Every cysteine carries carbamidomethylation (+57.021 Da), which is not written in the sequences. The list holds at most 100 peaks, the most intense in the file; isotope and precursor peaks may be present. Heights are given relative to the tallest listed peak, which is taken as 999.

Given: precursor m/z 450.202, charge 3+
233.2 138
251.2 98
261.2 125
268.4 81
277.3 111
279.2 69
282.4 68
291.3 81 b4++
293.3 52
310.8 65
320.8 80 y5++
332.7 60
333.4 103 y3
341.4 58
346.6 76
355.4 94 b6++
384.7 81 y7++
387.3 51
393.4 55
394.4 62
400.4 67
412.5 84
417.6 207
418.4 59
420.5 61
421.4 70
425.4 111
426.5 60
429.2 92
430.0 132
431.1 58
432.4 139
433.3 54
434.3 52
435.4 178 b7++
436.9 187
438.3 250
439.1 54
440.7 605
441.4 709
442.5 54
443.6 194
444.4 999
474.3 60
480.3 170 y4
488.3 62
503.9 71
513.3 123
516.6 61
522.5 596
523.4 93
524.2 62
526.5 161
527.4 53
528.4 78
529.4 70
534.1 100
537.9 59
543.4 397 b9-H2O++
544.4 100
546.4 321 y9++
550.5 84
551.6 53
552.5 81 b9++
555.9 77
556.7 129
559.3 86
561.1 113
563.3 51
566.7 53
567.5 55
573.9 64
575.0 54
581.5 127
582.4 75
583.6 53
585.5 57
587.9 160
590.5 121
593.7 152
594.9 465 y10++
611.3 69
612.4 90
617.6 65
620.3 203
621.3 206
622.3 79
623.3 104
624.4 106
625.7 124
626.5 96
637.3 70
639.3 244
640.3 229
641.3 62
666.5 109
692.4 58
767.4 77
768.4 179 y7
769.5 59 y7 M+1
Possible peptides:
  CPWHGACFSVK (99%)
PTMs: only the fixed ones; Calculated mass: 1347.5852 Da; Explained intensity: 18%; Bonds covered: 7 of 10; Observed mass: 1347.584 Da; Order taken from the database: W3-H4, G5-A6, V10-K11

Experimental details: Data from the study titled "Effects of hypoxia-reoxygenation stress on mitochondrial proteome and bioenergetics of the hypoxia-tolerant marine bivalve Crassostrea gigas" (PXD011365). The sample was obtained from Magallana gigas. Conditions of this sample: material: gill mitochondria; extract: phosphoprotein-enriched mitochondrial proteins. The digest was prepared with trypsin. The fragment scans are low resolution (about ±0.5 m/z).